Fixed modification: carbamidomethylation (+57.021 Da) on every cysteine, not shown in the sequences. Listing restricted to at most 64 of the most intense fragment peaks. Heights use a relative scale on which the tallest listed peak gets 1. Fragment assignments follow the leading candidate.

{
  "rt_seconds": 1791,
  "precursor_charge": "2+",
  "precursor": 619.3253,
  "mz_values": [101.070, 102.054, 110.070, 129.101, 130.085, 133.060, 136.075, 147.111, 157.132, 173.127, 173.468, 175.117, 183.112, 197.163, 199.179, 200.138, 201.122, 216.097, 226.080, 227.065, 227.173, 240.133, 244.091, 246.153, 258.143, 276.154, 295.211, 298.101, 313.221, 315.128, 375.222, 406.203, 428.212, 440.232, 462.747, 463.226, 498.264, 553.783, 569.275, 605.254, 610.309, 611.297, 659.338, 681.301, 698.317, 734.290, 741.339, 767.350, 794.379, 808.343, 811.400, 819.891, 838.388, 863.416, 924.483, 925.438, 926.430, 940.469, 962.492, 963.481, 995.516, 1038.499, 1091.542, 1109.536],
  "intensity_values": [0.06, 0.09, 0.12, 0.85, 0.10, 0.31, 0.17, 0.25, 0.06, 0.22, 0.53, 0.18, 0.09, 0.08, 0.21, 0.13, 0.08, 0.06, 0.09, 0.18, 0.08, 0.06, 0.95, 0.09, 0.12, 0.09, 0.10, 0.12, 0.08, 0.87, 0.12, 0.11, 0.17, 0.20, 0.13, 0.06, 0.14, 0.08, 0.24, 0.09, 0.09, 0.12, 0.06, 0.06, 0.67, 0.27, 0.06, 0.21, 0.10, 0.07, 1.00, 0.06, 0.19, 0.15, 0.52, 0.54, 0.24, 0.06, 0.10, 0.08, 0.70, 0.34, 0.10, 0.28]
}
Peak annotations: 147.111 y1, 276.154 y2, 375.222 y3, 767.350 y7, 838.388 y8, 1038.499 y10, 1109.536 y11, 200.138 b2, 313.221 b3, 863.416 b9, 962.492 b10, 1091.542 b11, 129.101 y1-H2O, 130.085 y1-NH3, 258.143 y2-H2O, 183.112 b2-NH3, 295.211 b3-H2O, 610.309 parent-H2O++, 216.097 int. SAG, 102.054 imm E, 136.075 imm Y
First choice: KALSAGGYDVEK
Probability: 0.99
Elemental formula: C54H88N14O19
Calculated mass: 1236.6350 Da
Mass error: +0.8 ppm
Intensity explained: 27%
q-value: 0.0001

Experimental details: The sample originates from Labeo rohita. Sample details: material: intestine tissue; treatment: vehicle (PBS injection); time: 48 hours post infection. Digestion: trypsin. These are HCD spectra acquired on Orbitrap Fusion.